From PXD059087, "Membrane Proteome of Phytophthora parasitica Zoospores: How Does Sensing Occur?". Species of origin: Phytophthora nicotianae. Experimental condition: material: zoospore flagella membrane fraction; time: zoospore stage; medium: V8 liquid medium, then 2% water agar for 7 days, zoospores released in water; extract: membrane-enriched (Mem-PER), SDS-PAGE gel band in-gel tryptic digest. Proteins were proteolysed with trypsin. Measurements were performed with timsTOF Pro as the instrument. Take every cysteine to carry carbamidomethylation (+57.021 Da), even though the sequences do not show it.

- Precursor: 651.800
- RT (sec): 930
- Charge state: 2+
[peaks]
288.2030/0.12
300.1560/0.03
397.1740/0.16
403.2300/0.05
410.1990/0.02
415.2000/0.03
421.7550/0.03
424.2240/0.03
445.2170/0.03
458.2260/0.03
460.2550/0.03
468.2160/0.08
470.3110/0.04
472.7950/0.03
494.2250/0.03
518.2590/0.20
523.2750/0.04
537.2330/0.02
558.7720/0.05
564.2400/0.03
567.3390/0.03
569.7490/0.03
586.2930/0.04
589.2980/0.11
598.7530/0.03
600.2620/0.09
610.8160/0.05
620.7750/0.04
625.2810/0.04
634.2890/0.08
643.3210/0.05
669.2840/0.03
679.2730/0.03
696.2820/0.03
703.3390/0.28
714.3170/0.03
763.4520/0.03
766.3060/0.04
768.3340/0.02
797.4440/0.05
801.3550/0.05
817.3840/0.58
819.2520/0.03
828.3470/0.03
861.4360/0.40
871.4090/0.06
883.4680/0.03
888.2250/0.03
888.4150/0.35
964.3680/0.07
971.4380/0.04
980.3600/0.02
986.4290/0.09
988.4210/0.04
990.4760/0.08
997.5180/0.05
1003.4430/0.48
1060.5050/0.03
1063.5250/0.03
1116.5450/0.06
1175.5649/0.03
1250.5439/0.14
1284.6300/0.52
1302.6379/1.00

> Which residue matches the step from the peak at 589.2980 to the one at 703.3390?
For a gap of 114.0410, the match is asparagine (N), with residue mass 114.0429.

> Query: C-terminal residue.
That is arginine (R).

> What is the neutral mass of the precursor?
That works out to 1301.585 Da: (m/z − 1.00728) × 2.

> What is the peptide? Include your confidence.
Q[Deamidated]GLDANNADDLR
Reliability: almost certain
Could also be: none

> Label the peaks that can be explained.
817.3840: y7
1003.4430: y9
888.4150: y8
703.3390: y6
518.2590: y4
397.1740: b4-H2O
288.2030: y2
589.2980: y5
986.4290: y9-NH3
600.2620: b6
468.2160: b5-H2O
1116.5450: y10
403.2300: y3
558.7720: y10++
300.1560: b3
696.2820: b7-H2O
714.3170: b7

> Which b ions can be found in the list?
b3, b6 and b7.

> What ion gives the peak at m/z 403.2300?
m/z 403.2300: y3, the last 3 residues (DLR), charge 1+.